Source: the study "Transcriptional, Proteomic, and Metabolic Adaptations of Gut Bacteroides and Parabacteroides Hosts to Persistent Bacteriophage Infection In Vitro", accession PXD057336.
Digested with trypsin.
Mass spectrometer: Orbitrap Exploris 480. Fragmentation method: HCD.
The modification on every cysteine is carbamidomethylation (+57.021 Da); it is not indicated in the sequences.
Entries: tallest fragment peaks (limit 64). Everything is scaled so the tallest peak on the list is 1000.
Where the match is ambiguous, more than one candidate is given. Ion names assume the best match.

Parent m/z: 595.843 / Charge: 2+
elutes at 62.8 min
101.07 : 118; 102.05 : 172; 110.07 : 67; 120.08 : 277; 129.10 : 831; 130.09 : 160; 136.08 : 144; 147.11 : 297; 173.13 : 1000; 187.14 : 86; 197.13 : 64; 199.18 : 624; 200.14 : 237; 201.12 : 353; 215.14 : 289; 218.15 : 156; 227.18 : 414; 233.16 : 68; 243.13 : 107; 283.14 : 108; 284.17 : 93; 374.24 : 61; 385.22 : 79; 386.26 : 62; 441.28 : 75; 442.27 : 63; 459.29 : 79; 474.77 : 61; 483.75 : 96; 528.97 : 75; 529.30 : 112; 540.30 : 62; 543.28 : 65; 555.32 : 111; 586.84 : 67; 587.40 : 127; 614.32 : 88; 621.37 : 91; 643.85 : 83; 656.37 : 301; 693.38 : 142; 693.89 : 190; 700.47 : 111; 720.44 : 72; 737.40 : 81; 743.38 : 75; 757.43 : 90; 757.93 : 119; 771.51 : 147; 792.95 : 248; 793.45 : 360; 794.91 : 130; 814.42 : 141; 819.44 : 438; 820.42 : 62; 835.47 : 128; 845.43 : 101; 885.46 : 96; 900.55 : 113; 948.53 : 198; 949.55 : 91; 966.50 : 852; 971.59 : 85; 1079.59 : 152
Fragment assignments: 147.11 -> y1+ +K | 621.37 -> y5+ | 720.44 -> y6+ +V | 835.47 -> y7+ +D | 243.13 -> b2+ +EI | 129.10 -> y1-H2O+ | 130.09 -> y1-NH3+ | 102.05 -> a1+ | 215.14 -> a2+ | 586.84 -> precursor-H2O++ | 101.07 -> immonium Q | 120.08 -> immonium F
Match: EILDVFAQKK, probability 0.90
Modified residues: none | Calculated mass: 1189.6707 Da | Matched intensity: 22% | Bonds covered: 5 of 9 | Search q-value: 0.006 | Observed mass: 1189.671 Da | Residues the ladder does not order: E1-I2, F6-K9
Further peaks fit a co-eluting peptide: ILFYTGLTHK (2+, m/z 596.84): 227.18 -> b2+ | 284.17 -> y2+ | 374.24 -> b3+ | 385.22 -> y3+ | 555.32 -> y5+ | 656.37 -> y6+ | 819.44 -> y7+ | 966.50 -> y8+ | 1079.59 -> y9+